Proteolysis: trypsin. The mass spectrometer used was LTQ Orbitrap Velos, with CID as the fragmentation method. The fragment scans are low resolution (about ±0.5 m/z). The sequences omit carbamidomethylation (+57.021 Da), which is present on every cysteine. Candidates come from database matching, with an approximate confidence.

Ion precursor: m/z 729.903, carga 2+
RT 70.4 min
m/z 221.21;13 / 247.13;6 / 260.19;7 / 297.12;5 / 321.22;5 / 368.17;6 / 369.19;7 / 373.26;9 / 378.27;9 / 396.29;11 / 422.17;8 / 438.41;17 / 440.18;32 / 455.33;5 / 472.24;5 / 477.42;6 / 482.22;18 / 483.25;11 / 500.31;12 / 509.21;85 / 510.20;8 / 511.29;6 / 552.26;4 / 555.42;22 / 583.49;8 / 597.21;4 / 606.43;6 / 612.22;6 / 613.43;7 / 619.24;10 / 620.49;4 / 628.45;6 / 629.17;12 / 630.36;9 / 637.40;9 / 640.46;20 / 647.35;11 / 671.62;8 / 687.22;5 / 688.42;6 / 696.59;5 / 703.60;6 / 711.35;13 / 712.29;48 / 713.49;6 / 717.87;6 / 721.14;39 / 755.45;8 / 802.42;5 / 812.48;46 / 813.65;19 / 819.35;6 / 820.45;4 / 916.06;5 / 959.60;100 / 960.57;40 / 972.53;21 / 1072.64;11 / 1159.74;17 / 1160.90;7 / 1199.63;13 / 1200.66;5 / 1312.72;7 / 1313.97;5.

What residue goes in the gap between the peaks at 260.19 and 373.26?
The match is leucine or isoleucine (L/I): gap 113.07, residue mass 113.08.

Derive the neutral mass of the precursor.
1457.791 Da. Working: subtract the proton mass 1.00728 from the m/z, then multiply by 2.

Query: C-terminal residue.
It is lysine (K).

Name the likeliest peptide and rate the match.
NANSIFGDGPIILK
Certainty: confident, 99%
Next best: none in contention

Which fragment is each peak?
* 260.19 = y2
* 369.19 = b4-H2O
* 373.26 = y3
* 378.27 = y7^2
* 472.24 = a5
* 482.22 = b5-H2O
* 500.31 = b5
* 583.49 = y5
* 637.40 = y12^2
* 640.46 = y6
* 647.35 = b6
* 721.14 = p-H2O^2
* 755.45 = y7
* 802.42 = b8-NH3
* 812.48 = y8
* 813.65 = y8 iso1
* 819.35 = b8
* 959.60 = y9
* 960.57 = y9 iso1
* 1072.64 = y10
* 1159.74 = y11
* 1160.90 = y11 iso1
* 1199.63 = b12
* 1200.66 = b12 iso1
* 1312.72 = b13

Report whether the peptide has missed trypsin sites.
Missed sites: 0.

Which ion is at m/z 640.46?
The peak at m/z 640.46 is the ion y6, which here means the last 6 residues (GPIILK), charge 1+.

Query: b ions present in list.
b5, b6, b8, b12 and b13.